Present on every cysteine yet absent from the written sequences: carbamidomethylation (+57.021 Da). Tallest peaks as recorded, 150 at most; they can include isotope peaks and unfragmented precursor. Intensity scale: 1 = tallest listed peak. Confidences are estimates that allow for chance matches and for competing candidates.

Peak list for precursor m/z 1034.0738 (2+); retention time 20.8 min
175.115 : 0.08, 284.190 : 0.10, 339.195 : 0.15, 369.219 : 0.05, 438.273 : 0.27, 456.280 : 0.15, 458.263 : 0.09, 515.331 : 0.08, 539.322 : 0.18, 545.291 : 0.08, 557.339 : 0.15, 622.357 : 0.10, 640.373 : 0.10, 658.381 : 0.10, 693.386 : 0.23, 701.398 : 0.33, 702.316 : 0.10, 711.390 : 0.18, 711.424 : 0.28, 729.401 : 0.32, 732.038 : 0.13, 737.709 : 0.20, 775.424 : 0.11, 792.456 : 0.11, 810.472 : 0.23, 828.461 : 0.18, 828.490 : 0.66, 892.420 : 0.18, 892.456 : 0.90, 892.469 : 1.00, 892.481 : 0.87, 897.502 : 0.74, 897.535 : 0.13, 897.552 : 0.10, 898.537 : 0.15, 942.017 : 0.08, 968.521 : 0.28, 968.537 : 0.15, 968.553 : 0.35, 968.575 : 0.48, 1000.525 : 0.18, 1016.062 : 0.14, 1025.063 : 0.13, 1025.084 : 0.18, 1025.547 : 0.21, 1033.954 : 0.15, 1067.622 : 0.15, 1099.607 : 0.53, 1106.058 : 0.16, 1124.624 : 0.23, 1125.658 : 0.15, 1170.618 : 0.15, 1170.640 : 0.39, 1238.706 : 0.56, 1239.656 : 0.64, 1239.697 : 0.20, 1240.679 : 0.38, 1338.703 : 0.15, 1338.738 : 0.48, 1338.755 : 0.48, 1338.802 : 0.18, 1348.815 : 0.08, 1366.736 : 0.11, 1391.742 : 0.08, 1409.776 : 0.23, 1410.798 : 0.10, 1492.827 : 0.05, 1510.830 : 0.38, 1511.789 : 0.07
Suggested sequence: ALVTATTAVDGVAPVGEQVLR (99%)
Mods: none
Formula: C90H155N25O30
Error: -2.0 ppm
Explained intensity: 51%
Backbone bonds with an ion: 14 of 20
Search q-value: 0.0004
Observed mass: 2066.133 Da
Order taken from the database: A1-L2, T4-A5, P14-V15, G16-E17, Q18-L20
Identified fragments: y1 +R (175.115), y4 +QVL (515.331), y6 +GE (701.398), y8 +PV (897.502), y9 +A (968.553), y10 +V (1067.622), y11 +G (1124.624), y12 +D (1239.656), y13 +V (1338.738), y14 +A (1409.776), y15 +T (1510.830), y18²⁺ +TAT (892.481), y19²⁺ +V (942.017), b5 (456.280), b6 +T (557.339), b7 +T (658.381), b8 +A (729.401), b9 +V (828.490), b11 +DG (1000.525), b12 +V (1099.607), b13 +A (1170.640), b15 +PV (1366.736), y14-H2O (1391.742), y15-H2O (1492.827), b5-H2O (438.273), b6-H2O (539.322), b7-H2O (640.373), b8-H2O (711.390), b9-H2O (810.472), precursor-H2O²⁺ (1025.063), precursor-NH3²⁺ (1025.547)

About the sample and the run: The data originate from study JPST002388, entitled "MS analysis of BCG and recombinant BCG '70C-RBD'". The sample: organism: Mycobacterium bovis BCG; medium: Sauton medium; extract: SDS-PAGE gel band, in-gel trypsin digest. enzyme=trypsin. Data were collected on TripleTOF 5600.